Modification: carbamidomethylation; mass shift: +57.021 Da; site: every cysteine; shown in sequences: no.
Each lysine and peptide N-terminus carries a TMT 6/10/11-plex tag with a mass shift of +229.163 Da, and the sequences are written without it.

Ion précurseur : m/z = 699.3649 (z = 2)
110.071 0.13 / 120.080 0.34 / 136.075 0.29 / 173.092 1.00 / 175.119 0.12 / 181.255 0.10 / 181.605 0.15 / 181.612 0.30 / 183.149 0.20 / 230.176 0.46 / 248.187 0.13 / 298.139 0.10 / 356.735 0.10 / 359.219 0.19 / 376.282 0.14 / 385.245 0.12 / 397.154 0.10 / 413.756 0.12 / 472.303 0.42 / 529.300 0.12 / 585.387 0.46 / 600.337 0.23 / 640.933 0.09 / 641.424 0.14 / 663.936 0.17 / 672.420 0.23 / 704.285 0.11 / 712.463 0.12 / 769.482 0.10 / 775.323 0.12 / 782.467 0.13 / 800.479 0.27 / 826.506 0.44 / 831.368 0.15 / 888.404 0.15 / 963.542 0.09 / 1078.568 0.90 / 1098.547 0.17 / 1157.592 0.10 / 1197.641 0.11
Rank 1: ELLSQYDFPG, near certain
Chemical formula: C62[13C]4H97N12[15N]O20 | Calculated monoisotopic mass: 1396.7077 Da | Error: +5.4 ppm | Bonds covered: 8 of 9 | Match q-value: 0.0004 | Protein: Elongation factor Tu (tufA, P0A6N3) | Protein positions: 156-165 | Taxon: Escherichia coli | Peptide ends: one end was not made by the enzyme
Assigned peaks: immonium F (120.080); immonium Y (136.075); y2 (173.092); b1 (359.219); b2 (472.303); b3 (585.387); b4 (672.420); b5-H2O (782.467); b5 (800.479); b6 (963.542); b7 (1078.568)

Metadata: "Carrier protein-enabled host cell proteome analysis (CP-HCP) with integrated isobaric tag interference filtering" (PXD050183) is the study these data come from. organism=Escherichia coli. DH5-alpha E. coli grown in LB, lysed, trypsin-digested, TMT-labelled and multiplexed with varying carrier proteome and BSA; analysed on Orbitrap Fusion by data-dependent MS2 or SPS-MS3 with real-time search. Sample details: strain: DH5-alpha; material: cell lysate digest; medium: LB broth. Digest: trypsin. Mass spectrometer: Orbitrap Fusion. Fragmentation method: HCD.